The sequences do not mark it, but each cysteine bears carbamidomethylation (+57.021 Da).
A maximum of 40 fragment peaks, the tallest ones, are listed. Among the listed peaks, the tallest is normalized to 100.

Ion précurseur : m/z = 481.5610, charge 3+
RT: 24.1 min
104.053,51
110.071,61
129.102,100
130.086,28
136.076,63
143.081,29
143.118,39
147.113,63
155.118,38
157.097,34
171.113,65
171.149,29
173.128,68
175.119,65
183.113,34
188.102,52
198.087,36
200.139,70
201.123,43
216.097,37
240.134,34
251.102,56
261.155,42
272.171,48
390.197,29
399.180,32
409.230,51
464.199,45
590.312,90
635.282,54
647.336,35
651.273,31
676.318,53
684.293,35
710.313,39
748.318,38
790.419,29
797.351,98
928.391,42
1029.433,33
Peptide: NTVVTMSGEDHPR (99%)
Formula: C58H95N19O22S
Monoisotopic mass: 1441.6620 Da
Mass error: -0.6 ppm
Cleavages seen: 8 of 12
Protein: LDL receptor related protein 1 (LRP1, A0A671UYE3)
Location: 2350-2362
Taxon: Sparus aurata
Residues the ladder does not order: N1-T2, G8-D10
Matched peaks: [(797.351, "y7"), (175.119, "y1"), (110.071, "imm. H"), (635.282, "y5-H2O"), (188.102, "a2"), (409.230, "y3"), (104.053, "imm. M"), (272.171, "y2"), (928.391, "y8"), (710.313, "y6"), (216.097, "b2"), (198.087, "b2-H2O"), (1029.433, "y9"), (399.180, "y7^2")]

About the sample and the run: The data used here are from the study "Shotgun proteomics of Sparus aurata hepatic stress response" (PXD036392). Species: Sparus aurata. Experimental condition: material: liver; trial: overcrowding; time: 54 days. Proteins were cut into peptides with trypsin. The experiment used Q Exactive as its mass spectrometer.